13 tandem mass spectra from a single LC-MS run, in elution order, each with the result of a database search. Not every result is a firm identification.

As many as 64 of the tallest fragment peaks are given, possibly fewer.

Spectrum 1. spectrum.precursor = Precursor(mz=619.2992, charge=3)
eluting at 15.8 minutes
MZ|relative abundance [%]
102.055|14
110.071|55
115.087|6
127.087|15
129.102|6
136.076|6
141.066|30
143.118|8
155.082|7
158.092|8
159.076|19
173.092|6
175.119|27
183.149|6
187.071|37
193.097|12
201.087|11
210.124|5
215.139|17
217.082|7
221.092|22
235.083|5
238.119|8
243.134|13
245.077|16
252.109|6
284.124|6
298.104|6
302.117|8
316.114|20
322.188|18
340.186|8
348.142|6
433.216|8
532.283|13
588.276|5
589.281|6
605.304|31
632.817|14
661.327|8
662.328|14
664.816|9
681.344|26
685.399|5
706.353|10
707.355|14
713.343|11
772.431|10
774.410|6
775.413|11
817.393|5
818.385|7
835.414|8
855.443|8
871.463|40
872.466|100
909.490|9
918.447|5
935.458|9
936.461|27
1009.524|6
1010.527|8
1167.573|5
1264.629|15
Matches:
  IETSPPEEHSM[Oxidation]QVTVR | 0.90
Peak labels: Imm-E = 102.055, Imm-H = 110.071, y1-NH3+ = 158.092, y1+ = 175.119, a2+ = 215.139, b2+ = 243.134, y11-CH4SO++ = 632.817, y11++ = 664.816, y12-CH4SO++ = 681.344, y6-CH4SO+ = 685.399, y12++ = 713.343, y7-CH4SO+ = 772.431, y8-CH4SO+ = 909.490, y10-CH4SO+ = 1167.573, y11-CH4SO+ = 1264.629

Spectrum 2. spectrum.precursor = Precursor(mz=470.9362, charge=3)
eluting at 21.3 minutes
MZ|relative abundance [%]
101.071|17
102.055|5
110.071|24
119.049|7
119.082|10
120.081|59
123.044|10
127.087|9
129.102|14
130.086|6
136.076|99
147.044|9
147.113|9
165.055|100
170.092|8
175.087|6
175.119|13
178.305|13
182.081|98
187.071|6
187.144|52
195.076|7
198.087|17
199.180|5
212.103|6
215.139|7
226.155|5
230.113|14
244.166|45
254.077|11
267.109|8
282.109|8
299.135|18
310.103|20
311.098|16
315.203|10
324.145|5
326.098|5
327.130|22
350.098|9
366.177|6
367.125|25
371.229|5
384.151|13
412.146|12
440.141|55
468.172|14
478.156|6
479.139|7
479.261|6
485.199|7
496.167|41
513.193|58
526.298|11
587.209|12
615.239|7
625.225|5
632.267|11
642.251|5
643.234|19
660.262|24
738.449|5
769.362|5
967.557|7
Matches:
  TITQTQLVHEIK | 0.90
Peak labels: Imm-Q = 101.071, Imm-E = 102.055, Imm-H = 110.071, y1-H2O+ = 129.102, y1-NH3+ = 130.086, y1+ = 147.113, a2+ = 187.144, b2+ = 215.139, y3-H2O+ = 371.229, y4+ = 526.298, y6+ = 738.449, y8+ = 967.557

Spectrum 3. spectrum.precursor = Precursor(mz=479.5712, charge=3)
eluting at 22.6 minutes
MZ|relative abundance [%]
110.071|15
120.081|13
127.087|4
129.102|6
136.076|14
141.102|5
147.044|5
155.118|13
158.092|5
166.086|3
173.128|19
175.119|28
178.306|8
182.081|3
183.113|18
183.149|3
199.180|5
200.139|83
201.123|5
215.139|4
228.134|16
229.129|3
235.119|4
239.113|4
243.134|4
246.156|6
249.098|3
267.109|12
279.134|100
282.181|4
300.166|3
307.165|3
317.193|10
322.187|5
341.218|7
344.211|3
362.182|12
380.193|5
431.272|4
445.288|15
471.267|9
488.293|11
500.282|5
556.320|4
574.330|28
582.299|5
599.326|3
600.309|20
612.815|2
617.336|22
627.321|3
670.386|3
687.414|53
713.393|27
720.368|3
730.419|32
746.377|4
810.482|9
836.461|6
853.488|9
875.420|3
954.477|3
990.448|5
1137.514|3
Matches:
  VSIFDEAEDKQR | 0.75
  VSIFDEEADKQR | 0.10
Peak labels for the leading candidate: Imm-F = 120.081, y1-NH3+ = 158.092, y1+ = 175.119, b3-H2O+ = 282.181, y3+ = 431.272, y6+ = 746.377, y7+ = 875.420, y8+ = 990.448, y9+ = 1137.514

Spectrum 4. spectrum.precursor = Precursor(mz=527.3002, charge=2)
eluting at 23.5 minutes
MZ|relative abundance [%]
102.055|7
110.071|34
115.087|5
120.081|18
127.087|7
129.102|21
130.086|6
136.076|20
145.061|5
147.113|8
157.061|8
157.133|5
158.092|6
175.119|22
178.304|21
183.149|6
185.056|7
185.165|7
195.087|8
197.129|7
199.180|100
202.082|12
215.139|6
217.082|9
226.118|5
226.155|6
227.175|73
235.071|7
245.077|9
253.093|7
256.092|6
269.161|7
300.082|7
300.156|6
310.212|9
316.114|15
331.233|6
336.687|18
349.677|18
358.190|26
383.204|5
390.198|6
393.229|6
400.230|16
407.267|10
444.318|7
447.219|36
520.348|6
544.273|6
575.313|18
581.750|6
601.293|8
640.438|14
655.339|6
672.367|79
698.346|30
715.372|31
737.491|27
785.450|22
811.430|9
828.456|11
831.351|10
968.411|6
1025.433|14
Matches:
  SNDPPVILAK | 0.90
Peak labels: y1-H2O+ = 129.102, y1-NH3+ = 130.086, y1+ = 147.113, b2-NH3+ = 185.056, b2+ = 202.082, b3-NH3+ = 300.082, y3+ = 331.233, y4+ = 444.318, y6+ = 640.438, y7+ = 737.491

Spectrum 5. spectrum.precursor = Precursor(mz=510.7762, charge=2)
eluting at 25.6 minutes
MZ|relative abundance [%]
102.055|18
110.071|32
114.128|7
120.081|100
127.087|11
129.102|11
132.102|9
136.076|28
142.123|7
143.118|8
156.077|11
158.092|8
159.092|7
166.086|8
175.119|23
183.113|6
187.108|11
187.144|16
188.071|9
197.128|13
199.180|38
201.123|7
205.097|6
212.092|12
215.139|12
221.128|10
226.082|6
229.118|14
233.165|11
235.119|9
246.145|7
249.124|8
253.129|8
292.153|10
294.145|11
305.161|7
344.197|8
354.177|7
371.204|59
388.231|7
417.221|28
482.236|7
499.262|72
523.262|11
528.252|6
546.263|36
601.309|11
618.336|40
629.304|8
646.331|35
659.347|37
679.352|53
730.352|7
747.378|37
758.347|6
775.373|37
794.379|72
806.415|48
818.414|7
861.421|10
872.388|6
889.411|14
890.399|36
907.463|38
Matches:
  ITFLEGQGR | 0.99
Peak labels: Imm-E = 102.055, Imm-F = 120.081, y1-NH3+ = 158.092, y1+ = 175.119, a2+ = 187.144, b2-H2O+ = 197.128, b2+ = 215.139, b3-H2O+ = 344.197, y4+ = 417.221, y5-H2O+ = 528.252, y5+ = 546.263, y6+ = 659.347, y7+ = 806.415, y8+ = 907.463

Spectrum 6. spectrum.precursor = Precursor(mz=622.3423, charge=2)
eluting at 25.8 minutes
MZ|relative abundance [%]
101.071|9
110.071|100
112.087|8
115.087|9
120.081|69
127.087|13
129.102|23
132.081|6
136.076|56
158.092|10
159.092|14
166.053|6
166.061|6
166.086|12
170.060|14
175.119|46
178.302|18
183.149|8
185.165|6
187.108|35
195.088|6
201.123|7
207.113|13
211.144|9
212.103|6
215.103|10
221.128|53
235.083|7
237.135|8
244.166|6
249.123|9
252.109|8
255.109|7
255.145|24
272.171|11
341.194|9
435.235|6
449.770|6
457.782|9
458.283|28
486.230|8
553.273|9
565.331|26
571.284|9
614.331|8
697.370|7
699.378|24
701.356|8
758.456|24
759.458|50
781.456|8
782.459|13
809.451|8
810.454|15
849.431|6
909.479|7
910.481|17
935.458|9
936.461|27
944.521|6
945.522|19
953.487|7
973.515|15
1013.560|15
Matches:
  DVDRPLLYPR | 0.99
Peak labels: Imm-R-NH3 = 112.087, Imm-Y = 136.076, y1-NH3+ = 158.092, y1+ = 175.119, a2+ = 187.108, b2+ = 215.103, y2-NH3+ = 255.145, y2+ = 272.171, y3+ = 435.235, y7++ = 457.782, b4+ = 486.230, y6+ = 758.456, a7+ = 781.456, b7+ = 809.451

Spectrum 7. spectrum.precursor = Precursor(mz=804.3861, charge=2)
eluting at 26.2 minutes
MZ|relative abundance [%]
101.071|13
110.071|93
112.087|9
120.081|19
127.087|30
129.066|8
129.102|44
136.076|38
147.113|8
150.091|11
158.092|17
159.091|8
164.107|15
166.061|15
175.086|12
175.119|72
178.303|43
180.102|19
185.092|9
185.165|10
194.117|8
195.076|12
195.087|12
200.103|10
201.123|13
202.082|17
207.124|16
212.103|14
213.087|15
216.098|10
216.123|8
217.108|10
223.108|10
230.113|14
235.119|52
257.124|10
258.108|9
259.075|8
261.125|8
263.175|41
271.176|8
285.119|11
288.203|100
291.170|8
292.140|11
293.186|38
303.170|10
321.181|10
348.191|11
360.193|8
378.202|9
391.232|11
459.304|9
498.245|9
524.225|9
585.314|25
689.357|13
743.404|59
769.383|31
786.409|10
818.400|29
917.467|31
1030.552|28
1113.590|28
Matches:
  SNTQM[Oxidation]LVENTADLR | 0.99
Peak labels: Imm-Q = 101.071, Imm-R-NH3 = 112.087, y1-NH3+ = 158.092, y1+ = 175.119, b2+ = 202.082, y2-NH3+ = 271.176, b3-H2O+ = 285.119, y2+ = 288.203, int M[Oxidation]LV = 360.193, y6+ = 689.357, y7+ = 818.400, y8+ = 917.467, y9+ = 1030.552, y10-CH4SO+ = 1113.590

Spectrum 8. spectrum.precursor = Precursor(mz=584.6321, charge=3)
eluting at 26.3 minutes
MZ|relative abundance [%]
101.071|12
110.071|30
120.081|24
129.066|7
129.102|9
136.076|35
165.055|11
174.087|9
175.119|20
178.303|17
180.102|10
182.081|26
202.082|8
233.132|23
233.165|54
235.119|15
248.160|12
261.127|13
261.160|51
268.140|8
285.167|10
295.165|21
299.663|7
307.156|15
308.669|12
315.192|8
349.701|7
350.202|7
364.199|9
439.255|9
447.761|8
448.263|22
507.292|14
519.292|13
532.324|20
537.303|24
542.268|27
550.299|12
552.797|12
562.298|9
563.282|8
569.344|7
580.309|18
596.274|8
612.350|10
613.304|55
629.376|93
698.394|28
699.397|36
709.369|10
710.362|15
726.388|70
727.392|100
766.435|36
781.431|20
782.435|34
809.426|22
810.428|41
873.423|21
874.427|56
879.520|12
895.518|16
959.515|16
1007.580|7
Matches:
  NSQQDTAQIHPPIFR | 0.99
Peak labels: Imm-Q = 101.071, Imm-H = 110.071, Imm-F = 120.081, a2+ = 174.087, y1+ = 175.119, b2+ = 202.082, y5++ = 315.192, y4+ = 532.324, y5-NH3+ = 612.350, y5+ = 629.376, y6+ = 766.435, y7+ = 879.520, y8+ = 1007.580

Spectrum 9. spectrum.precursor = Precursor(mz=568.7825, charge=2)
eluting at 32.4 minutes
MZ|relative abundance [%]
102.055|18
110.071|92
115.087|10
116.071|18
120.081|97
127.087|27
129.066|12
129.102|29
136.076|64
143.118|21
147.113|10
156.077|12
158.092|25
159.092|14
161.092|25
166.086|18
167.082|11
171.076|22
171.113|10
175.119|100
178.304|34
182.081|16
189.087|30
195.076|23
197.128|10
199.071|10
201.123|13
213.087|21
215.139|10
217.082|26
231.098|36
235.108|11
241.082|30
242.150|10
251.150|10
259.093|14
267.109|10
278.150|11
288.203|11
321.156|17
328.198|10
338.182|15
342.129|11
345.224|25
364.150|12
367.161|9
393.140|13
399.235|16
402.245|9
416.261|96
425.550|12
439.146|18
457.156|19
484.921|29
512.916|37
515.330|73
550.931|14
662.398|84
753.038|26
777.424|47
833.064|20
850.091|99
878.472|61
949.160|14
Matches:
  EETDFVAGLR | 0.99
Peak labels: a1+ = 102.055, Imm-F = 120.081, int AG = 129.066, int VA-CO = 143.118, y1-NH3+ = 158.092, int VA = 171.113, y1+ = 175.119, int TD-CO = 189.087, int TD-H2O = 199.071, int TD = 217.082, a2+ = 231.098, b2-H2O+ = 241.082, int AGL = 242.150, b2+ = 259.093, y2+ = 288.203, y3-NH3+ = 328.198, b3-H2O+ = 342.129, y3+ = 345.224, int TDF = 364.150, y4-NH3+ = 399.235, y4+ = 416.261, b4-H2O+ = 457.156, y5+ = 515.330, y6+ = 662.398, y7+ = 777.424, y8+ = 878.472

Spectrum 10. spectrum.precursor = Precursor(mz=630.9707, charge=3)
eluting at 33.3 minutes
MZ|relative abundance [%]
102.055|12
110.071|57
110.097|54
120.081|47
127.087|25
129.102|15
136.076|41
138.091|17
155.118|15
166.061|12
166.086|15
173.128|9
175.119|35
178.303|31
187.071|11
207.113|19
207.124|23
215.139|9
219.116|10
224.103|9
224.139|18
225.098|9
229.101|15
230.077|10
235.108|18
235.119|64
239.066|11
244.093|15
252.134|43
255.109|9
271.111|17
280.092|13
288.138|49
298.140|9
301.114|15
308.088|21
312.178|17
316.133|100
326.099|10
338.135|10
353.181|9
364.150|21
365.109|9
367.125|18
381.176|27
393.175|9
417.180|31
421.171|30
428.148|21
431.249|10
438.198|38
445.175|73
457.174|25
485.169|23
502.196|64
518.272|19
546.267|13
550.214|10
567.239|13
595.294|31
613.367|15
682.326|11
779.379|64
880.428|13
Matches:
  NGTFTVDYLTPSPGEHR | 0.90
Peak labels: Imm-E = 102.055, Imm-H = 110.071, Imm-F = 120.081, Imm-Y = 136.076, y1+ = 175.119, b3-H2O+ = 255.109, y2+ = 312.178, y5+ = 595.294, y6+ = 682.326, y7+ = 779.379, y8+ = 880.428

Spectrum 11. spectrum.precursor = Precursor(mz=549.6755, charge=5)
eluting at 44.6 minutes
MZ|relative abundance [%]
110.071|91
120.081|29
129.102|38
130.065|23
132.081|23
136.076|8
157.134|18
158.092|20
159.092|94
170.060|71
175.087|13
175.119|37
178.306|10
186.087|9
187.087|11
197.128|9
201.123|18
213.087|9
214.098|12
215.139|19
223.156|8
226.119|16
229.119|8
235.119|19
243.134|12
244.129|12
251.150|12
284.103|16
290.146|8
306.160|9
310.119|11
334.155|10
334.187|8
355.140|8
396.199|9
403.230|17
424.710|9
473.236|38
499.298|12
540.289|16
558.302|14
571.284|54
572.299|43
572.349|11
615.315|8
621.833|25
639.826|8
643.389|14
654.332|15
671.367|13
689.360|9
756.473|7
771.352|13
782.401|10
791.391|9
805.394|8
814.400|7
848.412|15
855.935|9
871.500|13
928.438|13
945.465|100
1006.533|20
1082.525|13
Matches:
  WNAIELDKFWVM[Oxidation]LHPGHNHLDR | 0.90
Peak labels: Imm-H = 110.071, Imm-F = 120.081, y1-NH3+ = 158.092, Imm-W = 159.092, y1+ = 175.119, int NA = 186.087, int LD-CO = 201.123, int IE-CO = 215.139, int LH-CO = 223.156, int LD = 229.119, int HP = 235.119, int IE = 243.134, int DK = 244.129, int LH = 251.150, b2-NH3+ = 284.103, y2+ = 290.146, int FW-CO = 306.160, int FW = 334.155, b3-NH3+ = 355.140, y6++ = 396.199, y3+ = 403.230, y7++ = 424.710, y8++ = 473.236, y4+ = 540.289, y5+ = 654.332, y13-CH4SO++ = 782.401, y6+ = 791.391, y13-H2O++ = 805.394, y13++ = 814.400, y7+ = 848.412, y8-NH3+ = 928.438, y8+ = 945.465, y9+ = 1082.525

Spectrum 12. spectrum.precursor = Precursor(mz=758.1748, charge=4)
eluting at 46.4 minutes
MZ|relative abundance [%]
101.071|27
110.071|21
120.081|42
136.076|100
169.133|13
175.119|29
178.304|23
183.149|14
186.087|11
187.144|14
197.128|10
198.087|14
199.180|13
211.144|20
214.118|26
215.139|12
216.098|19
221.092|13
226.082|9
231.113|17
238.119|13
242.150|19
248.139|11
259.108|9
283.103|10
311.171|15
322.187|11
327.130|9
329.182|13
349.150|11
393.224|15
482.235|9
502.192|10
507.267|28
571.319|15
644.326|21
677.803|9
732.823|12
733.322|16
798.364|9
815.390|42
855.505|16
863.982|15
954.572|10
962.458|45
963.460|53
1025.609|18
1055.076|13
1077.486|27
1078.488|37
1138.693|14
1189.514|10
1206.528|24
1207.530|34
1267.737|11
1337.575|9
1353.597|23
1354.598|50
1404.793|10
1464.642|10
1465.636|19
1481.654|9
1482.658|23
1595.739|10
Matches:
  VNVGVEPLLPVEGPPQHEIAVGVKPEVAR | 0.90
Peak labels: Imm-Q = 101.071, Imm-H = 110.071, y1+ = 175.119, b2+ = 214.118, y5+ = 571.319, y8+ = 855.505, y16++ = 863.982, y9+ = 954.572, y10+ = 1025.609, y20++ = 1055.076, y11+ = 1138.693, y12+ = 1267.737, y13+ = 1404.793

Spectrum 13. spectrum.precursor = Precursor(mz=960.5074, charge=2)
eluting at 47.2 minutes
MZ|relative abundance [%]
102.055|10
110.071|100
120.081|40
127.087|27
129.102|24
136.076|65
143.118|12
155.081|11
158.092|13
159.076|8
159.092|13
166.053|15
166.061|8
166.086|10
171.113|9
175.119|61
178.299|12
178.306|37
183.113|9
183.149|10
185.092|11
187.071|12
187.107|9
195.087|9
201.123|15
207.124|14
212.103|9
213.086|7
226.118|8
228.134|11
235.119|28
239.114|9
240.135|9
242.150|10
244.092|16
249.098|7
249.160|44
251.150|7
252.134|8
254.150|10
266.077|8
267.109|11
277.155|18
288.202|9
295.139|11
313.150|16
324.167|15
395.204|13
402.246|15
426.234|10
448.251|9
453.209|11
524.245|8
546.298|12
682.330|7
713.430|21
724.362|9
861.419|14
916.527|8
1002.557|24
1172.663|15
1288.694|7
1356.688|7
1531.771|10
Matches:
  IYLGGEDGLSTTPSQIIR | 0.90
Peak labels: Imm-E = 102.055, Imm-Y = 136.076, y1-NH3+ = 158.092, y1+ = 175.119, int LGG = 228.134, int GGE = 244.092, a2+ = 249.160, b2+ = 277.155, y2+ = 288.202, int PSQ-H2O = 295.139, int PSQ = 313.150, int PSQI = 426.234, y6+ = 713.430, y9+ = 1002.557, y11+ = 1172.663

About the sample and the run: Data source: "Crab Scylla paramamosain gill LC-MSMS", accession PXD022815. Species: Scylla paramamosain. Proteolysis: trypsin. MS2 spectra: HCD, acquired on Orbitrap Fusion Lumos.